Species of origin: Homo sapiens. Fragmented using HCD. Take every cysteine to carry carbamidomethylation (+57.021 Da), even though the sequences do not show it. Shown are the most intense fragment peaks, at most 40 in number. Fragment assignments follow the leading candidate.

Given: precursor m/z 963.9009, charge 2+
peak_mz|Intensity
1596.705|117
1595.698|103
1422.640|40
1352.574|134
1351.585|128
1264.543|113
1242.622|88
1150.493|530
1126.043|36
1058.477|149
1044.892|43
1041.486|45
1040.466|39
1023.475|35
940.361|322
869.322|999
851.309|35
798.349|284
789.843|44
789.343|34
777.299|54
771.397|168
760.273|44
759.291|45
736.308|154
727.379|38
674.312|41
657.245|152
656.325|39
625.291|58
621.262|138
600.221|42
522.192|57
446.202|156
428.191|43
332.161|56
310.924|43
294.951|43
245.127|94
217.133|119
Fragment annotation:
217.133 int PF-CO
245.127 int PF
332.161 int PFS
446.202 int PFSN
522.192 int PDGHD
600.221 y5
621.262 int PDGHDV
657.245 y6
759.291 b7-H2O
760.273 b7-NH3
777.299 b7
789.343 y15-H2O^2
789.843 y15-NH3^2
798.349 y15^2
851.309 y8-H2O
869.322 y8
940.361 y9
1040.466 b10-H2O
1058.477 b10
1150.493 y11
1264.543 y12
1351.585 y13
1595.698 y15
1596.705 y15+i
Best candidate: DSEPFSNPLAPDGHDVDD (90%)
Mods: none
Precursor mass error: -2.2 ppm
Matched intensity: 79%
Bond coverage: 8 of 17
Organism: Homo sapiens
Neutral mass: 1925.787 Da
Order not shown by the fragments: D1-E3, P4-F5, P8-L9, P11-D12, H14-D18